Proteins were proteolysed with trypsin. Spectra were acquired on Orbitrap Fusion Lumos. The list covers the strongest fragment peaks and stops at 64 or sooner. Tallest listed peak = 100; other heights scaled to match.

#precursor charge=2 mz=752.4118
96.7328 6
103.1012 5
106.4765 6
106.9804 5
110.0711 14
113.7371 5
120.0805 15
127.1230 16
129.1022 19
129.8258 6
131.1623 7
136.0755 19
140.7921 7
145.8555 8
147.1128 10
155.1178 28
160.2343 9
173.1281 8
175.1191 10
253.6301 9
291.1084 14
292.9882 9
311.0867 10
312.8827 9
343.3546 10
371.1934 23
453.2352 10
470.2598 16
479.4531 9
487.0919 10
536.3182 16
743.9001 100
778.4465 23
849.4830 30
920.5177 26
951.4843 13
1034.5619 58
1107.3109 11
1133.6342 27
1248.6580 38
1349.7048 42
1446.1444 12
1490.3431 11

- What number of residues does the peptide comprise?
  It contains 13 residues.

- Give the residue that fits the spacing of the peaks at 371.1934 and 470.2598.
  Gap: 99.0664 | Match: valine (V) | Residue mass: 99.0684

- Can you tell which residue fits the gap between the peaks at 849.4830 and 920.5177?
  The gap is 71.0347, which matches alanine (A), residue mass 71.0371.

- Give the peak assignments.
  parent-NH3²⁺ (743.9001) | y9 (1034.5619) | y12 (1349.7048) | y11 (1248.6580) | y7 (849.4830) | b1 (155.1178) | y10 (1133.6342) | y8 (920.5177) | b3 (371.1934) | y6 (778.4465) | y4 (536.3182) | b4 (470.2598) | a1 (127.1230) | immonium F (120.0805) | b9-NH3 (951.4843) | b4-NH3 (453.2352) | y1 (175.1191)

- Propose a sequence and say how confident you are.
  [+26.0157]-KTDVNAAIEFLTR
Conf.: 90%